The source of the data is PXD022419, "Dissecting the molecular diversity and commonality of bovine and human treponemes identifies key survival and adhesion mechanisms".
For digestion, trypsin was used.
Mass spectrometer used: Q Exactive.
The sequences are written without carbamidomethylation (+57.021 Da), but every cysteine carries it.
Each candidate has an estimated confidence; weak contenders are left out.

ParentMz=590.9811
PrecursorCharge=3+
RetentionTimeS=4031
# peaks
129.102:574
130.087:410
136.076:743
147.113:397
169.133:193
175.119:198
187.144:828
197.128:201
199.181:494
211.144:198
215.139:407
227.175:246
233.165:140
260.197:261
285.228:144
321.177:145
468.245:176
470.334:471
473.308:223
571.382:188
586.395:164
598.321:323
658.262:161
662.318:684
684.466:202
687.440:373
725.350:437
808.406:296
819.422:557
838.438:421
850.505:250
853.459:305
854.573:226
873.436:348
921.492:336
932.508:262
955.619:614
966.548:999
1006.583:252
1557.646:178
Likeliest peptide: FGGADTLATSYTLAAALK - highly likely, 90%
Formula: C80H127N19O26; Monoisotopic mass: 1769.9200 Da; Precursor error: +0.8 ppm; Matched intensity: 29%; Cleavages seen: 7 of 17; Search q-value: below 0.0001; Protein match: Electron transfer flavoprotein subunit beta (etfB, A0A0B7GYW9); Measured neutral mass: 1769.921 Da; Order taken from the database: F1-L7, A8-S10
Matched peaks: 129.102 [y(1)-H2O], 130.087 [y(1)-NH3], 136.076 [Y immonium], 147.113 [y(1)], 260.197 [y(2)], 473.308 [y(5)], 586.395 [y(6)], 662.318 [b(7)], 687.440 [y(7)], 850.505 [y(8)]
Looks chimeric with: ILTGILTPLIK, 2+, precursor 591.40. Ions: 227.175 [b(2)], 470.334 [y(4)], 571.382 [y(5)], 684.466 [y(6)], 854.573 [y(8)], 955.619 [y(9)]